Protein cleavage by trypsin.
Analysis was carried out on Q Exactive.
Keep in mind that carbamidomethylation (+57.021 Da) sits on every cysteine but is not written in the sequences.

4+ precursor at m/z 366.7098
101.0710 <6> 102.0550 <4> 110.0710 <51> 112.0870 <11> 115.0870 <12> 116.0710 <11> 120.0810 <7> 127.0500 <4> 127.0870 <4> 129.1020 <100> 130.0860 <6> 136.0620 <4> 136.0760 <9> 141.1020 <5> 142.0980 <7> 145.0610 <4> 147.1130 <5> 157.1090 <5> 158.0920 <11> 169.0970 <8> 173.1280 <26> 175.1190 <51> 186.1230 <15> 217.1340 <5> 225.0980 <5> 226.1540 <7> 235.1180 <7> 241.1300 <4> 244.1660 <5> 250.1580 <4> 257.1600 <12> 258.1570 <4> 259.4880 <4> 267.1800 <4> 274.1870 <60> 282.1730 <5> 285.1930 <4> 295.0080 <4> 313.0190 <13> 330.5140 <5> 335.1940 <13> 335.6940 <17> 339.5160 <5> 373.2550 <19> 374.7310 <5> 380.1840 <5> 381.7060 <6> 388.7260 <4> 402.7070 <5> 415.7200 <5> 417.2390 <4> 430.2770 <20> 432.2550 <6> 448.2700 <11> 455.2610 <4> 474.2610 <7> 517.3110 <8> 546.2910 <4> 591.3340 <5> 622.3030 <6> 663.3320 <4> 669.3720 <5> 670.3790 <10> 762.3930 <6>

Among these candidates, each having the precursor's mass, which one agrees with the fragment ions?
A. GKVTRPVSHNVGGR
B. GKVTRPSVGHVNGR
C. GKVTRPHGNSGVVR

GKVTRPHGNSGVVR, listed as C.

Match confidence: 0.99
Matched peaks: 110.0710 immonium H; 112.0870 immonium R-NH3; 127.0500 SG-H2O internal; 145.0610 SG internal; 157.1090 y(1)-H2O; 158.0920 y(1)-NH3; 169.0970 b(2)-NH3; 175.1190 y(1); 186.1230 b(2); 235.1180 PH internal; 257.1600 y(2)-NH3; 258.1570 TR internal; 259.4880 b(7) 3+; 267.1800 b(3)-H2O; 274.1870 y(2); 285.1930 b(3); 373.2550 y(3); 388.7260 b(7) 2+; 417.2390 b(8) 2+; 430.2770 y(4); 474.2610 b(9) 2+; 517.3110 y(5); 546.2910 b(11) 2+